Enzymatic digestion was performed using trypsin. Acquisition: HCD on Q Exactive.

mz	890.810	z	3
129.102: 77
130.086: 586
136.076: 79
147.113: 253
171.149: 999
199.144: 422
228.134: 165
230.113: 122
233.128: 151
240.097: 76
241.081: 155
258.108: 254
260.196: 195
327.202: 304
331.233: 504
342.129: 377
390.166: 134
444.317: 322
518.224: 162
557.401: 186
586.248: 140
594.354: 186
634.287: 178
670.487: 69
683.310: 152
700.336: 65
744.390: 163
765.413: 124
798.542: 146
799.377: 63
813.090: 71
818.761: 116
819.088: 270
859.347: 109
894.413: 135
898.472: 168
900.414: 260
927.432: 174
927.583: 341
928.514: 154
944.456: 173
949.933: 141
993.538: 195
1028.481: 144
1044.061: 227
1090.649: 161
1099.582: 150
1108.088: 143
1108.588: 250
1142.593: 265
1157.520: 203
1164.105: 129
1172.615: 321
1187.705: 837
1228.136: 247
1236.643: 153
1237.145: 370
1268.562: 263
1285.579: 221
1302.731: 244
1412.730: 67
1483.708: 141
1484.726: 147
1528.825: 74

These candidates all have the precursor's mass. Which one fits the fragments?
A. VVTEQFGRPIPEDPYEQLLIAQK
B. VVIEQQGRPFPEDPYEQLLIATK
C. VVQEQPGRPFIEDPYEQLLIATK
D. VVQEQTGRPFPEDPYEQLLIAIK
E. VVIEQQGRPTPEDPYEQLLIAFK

Candidate D.

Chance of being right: 0.99
Assignments:
mz,ion
147.113,y1
260.196,y2
331.233,y3
444.317,y4
557.401,y5
670.487,y6
798.542,y7
927.583,y8
1090.649,y9
1187.705,y10
594.354,y10++
1302.731,y11
1528.825,y13
993.538,y17++
1044.061,y18++
1108.088,y19++
1172.615,y20++
1236.643,y21++
199.144,b2
327.202,b3
898.472,b8
1142.593,b10
1483.708,b13
129.102,y1-H2O
130.086,y1-NH3
1099.582,y19-NH3++
1164.105,y20-NH3++
1228.136,y21-NH3++
171.149,a2
228.134,int. VQ
230.113,int. QT
240.097,int. QE-H2O
258.108,int. QE
342.129,int. PED
390.166,int. PYE
518.224,int. PYEQ
586.248,int. PFPED
744.390,int. PYEQLL
136.076,Y immonium
1108.588,y19++ iso1
1237.145,y21++ iso1